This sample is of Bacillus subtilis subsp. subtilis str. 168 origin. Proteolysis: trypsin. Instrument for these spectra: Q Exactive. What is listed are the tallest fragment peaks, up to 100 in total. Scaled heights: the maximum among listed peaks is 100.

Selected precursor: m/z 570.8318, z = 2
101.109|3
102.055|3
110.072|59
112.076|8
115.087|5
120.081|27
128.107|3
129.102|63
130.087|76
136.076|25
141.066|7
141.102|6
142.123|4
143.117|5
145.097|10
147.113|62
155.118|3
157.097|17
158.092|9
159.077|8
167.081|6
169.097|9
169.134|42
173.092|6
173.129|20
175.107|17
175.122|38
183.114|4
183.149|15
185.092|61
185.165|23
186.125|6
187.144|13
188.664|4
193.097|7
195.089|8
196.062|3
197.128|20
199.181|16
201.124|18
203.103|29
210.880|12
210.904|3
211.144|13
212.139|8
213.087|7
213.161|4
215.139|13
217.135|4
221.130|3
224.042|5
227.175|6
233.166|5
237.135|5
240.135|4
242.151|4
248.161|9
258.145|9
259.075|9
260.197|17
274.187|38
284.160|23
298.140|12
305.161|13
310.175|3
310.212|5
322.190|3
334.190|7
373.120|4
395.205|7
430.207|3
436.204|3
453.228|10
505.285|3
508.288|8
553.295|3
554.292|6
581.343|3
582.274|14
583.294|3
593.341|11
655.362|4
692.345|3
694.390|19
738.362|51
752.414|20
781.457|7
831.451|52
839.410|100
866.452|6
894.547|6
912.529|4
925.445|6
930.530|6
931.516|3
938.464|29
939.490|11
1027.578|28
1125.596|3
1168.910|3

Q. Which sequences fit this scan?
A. IPVHTWFIK
Probability: 99%

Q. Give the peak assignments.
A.
101.109,Imm-K
110.072,Imm-H
120.081,Imm-F
129.102,y1-H2O
130.087,y1-NH3
147.113,y1
183.149,a2
211.144,b2
260.197,y2
310.212,b3
334.190,int PVH
505.285,y8-H2O++
593.341,y4
694.390,y5
831.451,y6
1027.578,y8

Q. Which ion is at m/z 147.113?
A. Assignment for m/z 147.113: y1, i.e. the last residue (K), charge 1+.

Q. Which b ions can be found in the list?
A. b2 and b3.

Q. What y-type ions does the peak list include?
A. y1, y2, y4, y5, y6 and y8.